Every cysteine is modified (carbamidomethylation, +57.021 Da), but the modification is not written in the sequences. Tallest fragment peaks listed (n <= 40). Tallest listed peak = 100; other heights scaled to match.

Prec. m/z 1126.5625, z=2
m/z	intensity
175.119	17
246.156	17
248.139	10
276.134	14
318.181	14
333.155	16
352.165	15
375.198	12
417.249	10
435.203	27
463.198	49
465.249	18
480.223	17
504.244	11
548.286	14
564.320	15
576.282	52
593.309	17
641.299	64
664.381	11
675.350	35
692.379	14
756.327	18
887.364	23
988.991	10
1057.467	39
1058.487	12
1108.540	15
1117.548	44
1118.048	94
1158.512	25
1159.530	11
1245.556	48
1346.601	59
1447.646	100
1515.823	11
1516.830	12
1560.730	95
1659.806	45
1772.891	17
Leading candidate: QFGFLVLTTSTGIMDHEEAR
Certainty: 0.90
Other candidates: none found
Mods: none
Molecular formula: C99H154N26O32S
Matched intensity: 90%
Bond coverage: 17 of 19
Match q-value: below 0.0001
From protein: 40S ribosomal protein S15a (NEMVEDRAFT_v1g159589, A7RJV0)
Protein positions: 98-117
Protein's organism: Nematostella vectensis
Observed mass: 2251.110 Da
Order not shown by the fragments: Q1-F2, G12-I13
Ion assignments: [(175.119, "y1"), (246.156, "y2"), (248.139, "a2"), (276.134, "b2"), (318.181, "internal-GFL"), (333.155, "b3"), (352.165, "internal-FGF"), (375.198, "y3"), (417.249, "internal-GFLV"), (463.198, "b4-17"), (465.249, "internal-FGFL"), (480.223, "b4"), (504.244, "y4"), (576.282, "b5-17"), (593.309, "b5"), (641.299, "y5"), (664.381, "a6"), (675.350, "b6-17"), (692.379, "b6"), (756.327, "y6"), (887.364, "y7"), (988.991, "y18^2"), (1057.467, "y9"), (1117.548, "precursor-18^2"), (1118.048, "precursor-17^2"), (1158.512, "y10"), (1245.556, "y11"), (1346.601, "y12"), (1447.646, "y13"), (1560.730, "y14"), (1659.806, "y15"), (1772.891, "y16")]

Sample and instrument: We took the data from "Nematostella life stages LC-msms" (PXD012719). The sample analysed here came from Nematostella vectensis. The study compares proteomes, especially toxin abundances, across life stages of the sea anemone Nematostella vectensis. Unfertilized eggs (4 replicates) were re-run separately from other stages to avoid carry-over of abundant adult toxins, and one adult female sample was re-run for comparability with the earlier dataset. Protease for the digest: trypsin. The spectra come from Q Exactive, and fragmentation was by HCD.